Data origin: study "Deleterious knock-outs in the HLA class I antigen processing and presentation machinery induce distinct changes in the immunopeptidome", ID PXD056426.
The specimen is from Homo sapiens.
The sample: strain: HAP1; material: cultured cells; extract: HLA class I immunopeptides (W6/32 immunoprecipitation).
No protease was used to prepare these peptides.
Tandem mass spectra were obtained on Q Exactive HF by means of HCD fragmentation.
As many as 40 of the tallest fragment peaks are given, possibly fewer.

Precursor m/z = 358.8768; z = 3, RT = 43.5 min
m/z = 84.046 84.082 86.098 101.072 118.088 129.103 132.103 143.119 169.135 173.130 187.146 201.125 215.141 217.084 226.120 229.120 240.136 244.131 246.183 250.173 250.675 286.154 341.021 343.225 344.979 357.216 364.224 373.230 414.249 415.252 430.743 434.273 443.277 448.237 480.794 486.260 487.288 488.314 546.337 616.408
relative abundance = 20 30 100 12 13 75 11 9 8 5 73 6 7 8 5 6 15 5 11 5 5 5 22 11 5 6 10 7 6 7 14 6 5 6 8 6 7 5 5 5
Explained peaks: immonium L/I = 86.10, a2 = 187.15, immonium K-17 = 84.08, immonium E-18 = 84.05, y7^2 = 430.74, y1 = 118.09, y2 = 246.18, y6-18^2 = 364.22, y6^2 = 373.23, b2 = 215.14, y8^2 = 487.29, y3-18 = 357.22, internal LD = 229.12, internal LDEK = 486.26, internal LD-28 = 201.13, y4 = 488.31, y5 = 616.41
Peptide candidates:
  TLDEKIEKV	high
Modifications: none; Monoisotopic mass: 1073.5968 Da; Share of listed intensity explained: 57%; Bond coverage: 7 of 8; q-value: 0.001; Protein: Probable ATP-dependent RNA helicase DDX27 (DDX27, Q96GQ7); Residues: 85-93; Organism: Homo sapiens; Neutral mass: 1073.609 Da; Order not shown by the fragments: I6-E7